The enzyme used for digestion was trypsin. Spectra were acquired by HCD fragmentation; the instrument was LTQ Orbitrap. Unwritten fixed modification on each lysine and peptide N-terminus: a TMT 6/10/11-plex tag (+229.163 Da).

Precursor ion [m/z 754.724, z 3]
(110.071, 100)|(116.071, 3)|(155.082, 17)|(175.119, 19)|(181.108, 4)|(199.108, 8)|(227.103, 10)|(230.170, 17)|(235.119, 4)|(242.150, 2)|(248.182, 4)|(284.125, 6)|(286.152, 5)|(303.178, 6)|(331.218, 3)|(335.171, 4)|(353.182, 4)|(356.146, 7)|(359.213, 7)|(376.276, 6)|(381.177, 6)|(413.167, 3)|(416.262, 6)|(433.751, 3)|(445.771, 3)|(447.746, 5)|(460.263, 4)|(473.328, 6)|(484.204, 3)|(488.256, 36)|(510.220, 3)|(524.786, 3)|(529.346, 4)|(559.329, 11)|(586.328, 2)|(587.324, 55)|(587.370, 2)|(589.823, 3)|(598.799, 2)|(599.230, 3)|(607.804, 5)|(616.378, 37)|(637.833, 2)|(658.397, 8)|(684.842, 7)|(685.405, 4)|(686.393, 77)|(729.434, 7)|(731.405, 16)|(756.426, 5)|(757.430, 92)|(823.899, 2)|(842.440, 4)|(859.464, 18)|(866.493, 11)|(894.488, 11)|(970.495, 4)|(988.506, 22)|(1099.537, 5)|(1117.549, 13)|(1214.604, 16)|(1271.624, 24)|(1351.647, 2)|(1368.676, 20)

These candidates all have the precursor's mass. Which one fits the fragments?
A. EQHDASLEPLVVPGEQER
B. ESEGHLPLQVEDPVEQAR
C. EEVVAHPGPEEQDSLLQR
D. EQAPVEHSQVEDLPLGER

EEVVAHPGPEEQDSLLQR, labeled C. The matched b and y ions number 2 for A, 2 for B, 24 for C and 2 for D.

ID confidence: 99%
Fragment assignments: y1 at 175.119, y2 at 303.178, y3 at 416.262, y4 at 529.346, y5 at 616.378, y6 at 731.405, y7 at 859.464, y8 at 988.506, y9 at 1117.549, y10 at 1214.604, y10²⁺ at 607.804, y11 at 1271.624, y12 at 1368.676, y12²⁺ at 684.842, b1 at 359.213, b2 at 488.256, b3 at 587.324, b4 at 686.393, b5 at 757.430, b6 at 894.488, b6²⁺ at 447.746, b8²⁺ at 524.786, b10²⁺ at 637.833, b13²⁺ at 823.899, y2-NH3 at 286.152, y7-NH3 at 842.440, y8-H2O at 970.495, y9-H2O at 1099.537, y10-H2O²⁺ at 598.799, y12-NH3 at 1351.647, a1 at 331.218, a2 at 460.263, a3 at 559.329, a4 at 658.397, a5 at 729.434, a6 at 866.493, internal PG at 155.082, internal PE-CO at 199.108, internal PE at 227.103, internal HP at 235.119, internal LQ at 242.150, internal GPE at 284.125, internal PEE at 356.146, internal PGPE at 381.177, internal GPEE at 413.167, internal PEEQ at 484.204, internal PGPEE at 510.220, internal PEEQD at 599.230, imm. H at 110.071, intact tag at 230.170